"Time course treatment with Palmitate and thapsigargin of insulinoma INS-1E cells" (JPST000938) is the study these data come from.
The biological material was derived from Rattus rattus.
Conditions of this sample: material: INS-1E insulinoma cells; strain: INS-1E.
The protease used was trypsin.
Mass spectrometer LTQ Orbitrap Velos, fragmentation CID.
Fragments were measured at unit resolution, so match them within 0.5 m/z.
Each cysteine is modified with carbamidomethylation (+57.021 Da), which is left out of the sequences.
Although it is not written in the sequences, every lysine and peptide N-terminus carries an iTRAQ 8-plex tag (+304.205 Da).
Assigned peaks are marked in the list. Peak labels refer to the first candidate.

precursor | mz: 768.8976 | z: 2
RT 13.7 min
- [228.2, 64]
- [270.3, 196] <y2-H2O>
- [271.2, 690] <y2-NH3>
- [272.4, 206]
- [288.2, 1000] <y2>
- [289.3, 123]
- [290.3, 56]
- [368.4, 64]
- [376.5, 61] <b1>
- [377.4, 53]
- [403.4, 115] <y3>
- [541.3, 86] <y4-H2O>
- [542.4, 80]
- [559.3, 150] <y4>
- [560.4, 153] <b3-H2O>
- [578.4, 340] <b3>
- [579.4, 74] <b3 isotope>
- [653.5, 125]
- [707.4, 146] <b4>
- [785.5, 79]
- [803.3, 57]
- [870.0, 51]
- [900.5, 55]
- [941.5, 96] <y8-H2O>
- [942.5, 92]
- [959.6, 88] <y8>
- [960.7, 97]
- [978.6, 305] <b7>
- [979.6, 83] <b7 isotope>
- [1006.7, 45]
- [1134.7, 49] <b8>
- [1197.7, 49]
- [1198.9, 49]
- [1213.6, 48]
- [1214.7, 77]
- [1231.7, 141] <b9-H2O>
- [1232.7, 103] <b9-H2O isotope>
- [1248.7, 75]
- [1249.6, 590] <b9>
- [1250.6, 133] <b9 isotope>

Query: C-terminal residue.
Arginine, R.

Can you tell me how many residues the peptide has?
Number of residues: 11.

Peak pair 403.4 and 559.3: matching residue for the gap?
The residue mass of arginine (R) is 156.1, which matches the gap of 155.9.

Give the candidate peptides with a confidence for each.
  ASDEVGDRDLR 99%

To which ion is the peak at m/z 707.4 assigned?
The m/z 707.4 peak is b4, meaning the first 4 residues (ASDE), charge 1+.

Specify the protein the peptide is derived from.
Taxilin alpha (Txlna, B2GV14, Rattus norvegicus), residues 147 to 157; the same sequence is also encoded elsewhere (other genes: 1).